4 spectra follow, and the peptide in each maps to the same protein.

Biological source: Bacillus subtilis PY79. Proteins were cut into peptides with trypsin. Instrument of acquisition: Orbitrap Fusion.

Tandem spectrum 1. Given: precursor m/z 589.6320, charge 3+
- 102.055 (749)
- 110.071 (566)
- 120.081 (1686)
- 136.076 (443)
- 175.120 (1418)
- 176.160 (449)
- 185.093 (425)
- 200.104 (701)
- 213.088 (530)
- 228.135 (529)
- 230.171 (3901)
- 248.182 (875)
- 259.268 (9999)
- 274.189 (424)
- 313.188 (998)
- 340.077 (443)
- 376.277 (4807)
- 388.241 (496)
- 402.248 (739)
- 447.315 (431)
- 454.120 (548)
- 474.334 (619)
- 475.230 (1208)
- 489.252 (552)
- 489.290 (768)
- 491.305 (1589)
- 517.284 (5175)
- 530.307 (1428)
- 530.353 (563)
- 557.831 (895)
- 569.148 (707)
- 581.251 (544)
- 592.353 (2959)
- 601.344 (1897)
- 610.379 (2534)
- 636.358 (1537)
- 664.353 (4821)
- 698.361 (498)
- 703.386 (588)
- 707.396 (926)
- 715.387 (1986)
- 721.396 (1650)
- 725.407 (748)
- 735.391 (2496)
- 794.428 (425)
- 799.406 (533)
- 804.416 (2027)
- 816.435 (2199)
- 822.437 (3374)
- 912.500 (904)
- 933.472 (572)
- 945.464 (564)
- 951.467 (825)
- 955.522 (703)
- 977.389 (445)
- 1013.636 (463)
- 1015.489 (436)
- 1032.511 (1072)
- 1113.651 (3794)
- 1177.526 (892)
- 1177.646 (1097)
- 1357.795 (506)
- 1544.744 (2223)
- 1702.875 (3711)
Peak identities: y1 +R = 175.120; y2 +V = 274.189; y3 +Q = 402.248; y4 +Q = 530.307; y5 +A = 601.344; y6 +N = 715.387; y7 +T = 816.435; y9 +SE = 1032.511; b2 +[TMT6plex]-GT = 388.241; b3 +E = 517.284; b4 +F = 664.353; b5 +A = 735.391; b7 +SE = 951.467; y6-NH3 = 698.361; y7-NH3 = 799.406; y9-NH3 = 1015.489; b6-H2O = 804.416; a3 = 489.290; a4 = 636.358; a5 = 707.396; imm. E = 102.055; imm. F = 120.081; intact tag = 230.171
Peptide call: [TMT6plex]-GTEFASETNAQQVR (prob. 99%)

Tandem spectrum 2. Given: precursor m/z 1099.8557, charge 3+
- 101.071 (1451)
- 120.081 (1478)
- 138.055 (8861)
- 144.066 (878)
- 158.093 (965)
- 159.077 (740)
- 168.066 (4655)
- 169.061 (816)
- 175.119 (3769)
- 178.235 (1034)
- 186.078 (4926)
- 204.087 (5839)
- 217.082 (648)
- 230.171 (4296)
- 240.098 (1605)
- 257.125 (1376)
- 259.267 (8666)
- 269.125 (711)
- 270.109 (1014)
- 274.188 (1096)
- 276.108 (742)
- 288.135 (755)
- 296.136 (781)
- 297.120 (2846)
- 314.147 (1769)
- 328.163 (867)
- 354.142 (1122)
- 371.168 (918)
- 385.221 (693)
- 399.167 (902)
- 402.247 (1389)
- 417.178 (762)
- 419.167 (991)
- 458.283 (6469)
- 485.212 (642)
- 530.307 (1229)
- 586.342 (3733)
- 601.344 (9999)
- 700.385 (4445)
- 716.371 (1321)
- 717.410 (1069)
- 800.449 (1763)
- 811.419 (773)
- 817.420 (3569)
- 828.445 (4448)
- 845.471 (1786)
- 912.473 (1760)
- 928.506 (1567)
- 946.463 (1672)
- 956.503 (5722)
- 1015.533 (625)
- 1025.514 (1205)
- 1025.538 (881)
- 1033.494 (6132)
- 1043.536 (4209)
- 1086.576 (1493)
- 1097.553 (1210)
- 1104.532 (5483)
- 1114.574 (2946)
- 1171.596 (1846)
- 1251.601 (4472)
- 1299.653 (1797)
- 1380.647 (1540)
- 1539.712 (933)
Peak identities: y1 +R = 175.119; y2 +V = 274.188; y3 +Q = 402.247; y4 +Q = 530.307; y5 +A = 601.344; y6 +D = 716.371; y7 +T = 817.420; y8 +E = 946.463; y9 +S = 1033.494; y10 +A = 1104.532; y11 +F = 1251.601; y12 +E = 1380.647; b1 +[TMT6plex]-K[Succinyl] = 458.283; b2 +Q = 586.342; b3 +N = 700.385; b4 +Q = 828.445; b5 +Q = 956.503; b6 +S = 1043.536; b7 +A = 1114.574; b8 +G = 1171.596; b9 +Q = 1299.653; y1-NH3 = 158.093; y3-NH3 = 385.221; b4-NH3 = 811.419; b7-NH3 = 1097.553; a4 = 800.449; a5 = 928.506; a7 = 1086.576; int(SA) = 159.077; int(SE) = 217.082; int(QQ) = 257.125; int(GQQ) = 314.147; int(AQQ) = 328.163; int(QNQ) = 371.168; imm. Q = 101.071; imm. F = 120.081; intact tag = 230.171
Peptide call: [TMT6plex]-K[Succinyl]QNQQSAGQQGQFGTEFASETDAQQVR (prob. 90%)

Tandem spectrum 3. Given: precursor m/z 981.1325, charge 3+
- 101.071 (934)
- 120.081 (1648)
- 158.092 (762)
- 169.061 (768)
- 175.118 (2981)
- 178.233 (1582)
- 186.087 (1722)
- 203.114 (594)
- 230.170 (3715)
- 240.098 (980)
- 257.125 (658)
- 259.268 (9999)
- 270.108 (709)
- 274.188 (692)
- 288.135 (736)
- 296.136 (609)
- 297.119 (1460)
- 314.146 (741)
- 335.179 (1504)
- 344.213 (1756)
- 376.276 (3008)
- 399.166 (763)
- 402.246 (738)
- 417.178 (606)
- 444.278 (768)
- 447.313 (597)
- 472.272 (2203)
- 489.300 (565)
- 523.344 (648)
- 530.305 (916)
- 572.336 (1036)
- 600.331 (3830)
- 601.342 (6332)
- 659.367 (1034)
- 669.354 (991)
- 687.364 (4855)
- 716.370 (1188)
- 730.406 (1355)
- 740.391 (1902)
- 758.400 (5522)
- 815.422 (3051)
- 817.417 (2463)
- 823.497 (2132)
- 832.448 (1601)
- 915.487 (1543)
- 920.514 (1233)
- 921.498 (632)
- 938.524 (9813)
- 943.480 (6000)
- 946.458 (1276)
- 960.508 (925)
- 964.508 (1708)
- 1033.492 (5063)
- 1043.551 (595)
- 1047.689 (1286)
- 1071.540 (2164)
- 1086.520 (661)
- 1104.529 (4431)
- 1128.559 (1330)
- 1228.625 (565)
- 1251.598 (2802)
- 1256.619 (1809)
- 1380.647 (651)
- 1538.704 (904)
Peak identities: y1 +R = 175.118; y2 +V = 274.188; y3 +Q = 402.246; y4 +Q = 530.305; y5 +A = 601.342; y6 +D = 716.370; y7 +T = 817.417; y8 +E = 946.458; y9 +S = 1033.492; y10 +A = 1104.529; y11 +F = 1251.598; y12 +E = 1380.647; y14 +GT = 1538.704; b1 +[TMT6plex]-N = 344.213; b2 +Q = 472.272; b3 +Q = 600.331; b4 +S = 687.364; b5 +A = 758.400; b6 +G = 815.422; b7 +Q = 943.480; b8 +Q = 1071.540; b9 +G = 1128.559; b10 +Q = 1256.619; y1-NH3 = 158.092; y10-H2O = 1086.520; b4-H2O = 669.354; b5-H2O = 740.391; a2 = 444.278; a3 = 572.336; a4 = 659.367; a5 = 730.406; a7 = 915.487; a8 = 1043.551; a10 = 1228.625; int(GQ) = 186.087; int(QQ) = 257.125; int(GQQ) = 314.146; imm. Q = 101.071; imm. F = 120.081; intact tag = 230.170
Peptide call: [TMT6plex]-NQQSAGQQGQFGTEFASETDAQQVR (prob. 99%)

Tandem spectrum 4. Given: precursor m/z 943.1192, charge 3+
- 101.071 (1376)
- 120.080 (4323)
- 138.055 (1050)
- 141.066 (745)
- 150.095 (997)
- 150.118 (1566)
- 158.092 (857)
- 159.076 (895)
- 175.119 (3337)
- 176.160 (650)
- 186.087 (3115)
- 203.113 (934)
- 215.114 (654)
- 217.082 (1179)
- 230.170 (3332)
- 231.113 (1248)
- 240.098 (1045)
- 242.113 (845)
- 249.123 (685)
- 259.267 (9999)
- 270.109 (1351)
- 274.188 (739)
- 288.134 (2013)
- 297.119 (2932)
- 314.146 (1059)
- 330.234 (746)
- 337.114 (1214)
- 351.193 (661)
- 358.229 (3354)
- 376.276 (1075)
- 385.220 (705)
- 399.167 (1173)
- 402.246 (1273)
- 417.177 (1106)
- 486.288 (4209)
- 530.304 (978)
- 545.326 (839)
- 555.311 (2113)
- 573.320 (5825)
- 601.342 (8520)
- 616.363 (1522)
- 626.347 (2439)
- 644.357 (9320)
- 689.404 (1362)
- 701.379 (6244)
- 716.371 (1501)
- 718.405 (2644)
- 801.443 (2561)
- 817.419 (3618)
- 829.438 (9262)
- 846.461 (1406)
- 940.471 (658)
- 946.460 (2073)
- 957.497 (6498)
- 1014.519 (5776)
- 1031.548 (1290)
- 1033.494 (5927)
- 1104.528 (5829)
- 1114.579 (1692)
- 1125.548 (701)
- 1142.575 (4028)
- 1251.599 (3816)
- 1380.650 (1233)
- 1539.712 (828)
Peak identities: y1 +R = 175.119; y2 +V = 274.188; y3 +Q = 402.246; y4 +Q = 530.304; y5 +A = 601.342; y6 +D = 716.371; y7 +T = 817.419; y8 +E = 946.460; y9 +S = 1033.494; y10 +A = 1104.528; y11 +F = 1251.599; y12 +E = 1380.650; b1 +[TMT6plex]-Q = 358.229; b2 +Q = 486.288; b3 +S = 573.320; b4 +A = 644.357; b5 +G = 701.379; b6 +Q = 829.438; b7 +Q = 957.497; b8 +G = 1014.519; b9 +Q = 1142.575; y1-NH3 = 158.092; y3-NH3 = 385.220; b3-H2O = 555.311; b4-H2O = 626.347; b7-NH3 = 940.471; b9-NH3 = 1125.548; a1 = 330.234; a3 = 545.326; a4 = 616.363; a6 = 801.443; a9 = 1114.579; int(SA-H2O) = 141.066; int(SA) = 159.076; int(GQ) = 186.087; int(SE) = 217.082; int(GQQ) = 314.146; imm. Q = 101.071; imm. F = 120.080; intact tag = 230.170
Peptide call: [TMT6plex]-QQSAGQQGQFGTEFASETDAQQVR (prob. 99%)

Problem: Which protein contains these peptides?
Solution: Small, acid-soluble spore protein gamma-type (sspE, P07784).

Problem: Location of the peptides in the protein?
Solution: GTEFASETNAQQVR (30-43), KQNQQSAGQQGQFGTEFASETDAQQVR (44-70), NQQSAGQQGQFGTEFASETDAQQVR (46-70), QQSAGQQGQFGTEFASETDAQQVR (47-70).

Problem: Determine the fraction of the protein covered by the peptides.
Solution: 49% coverage, from 41 of 84 residues.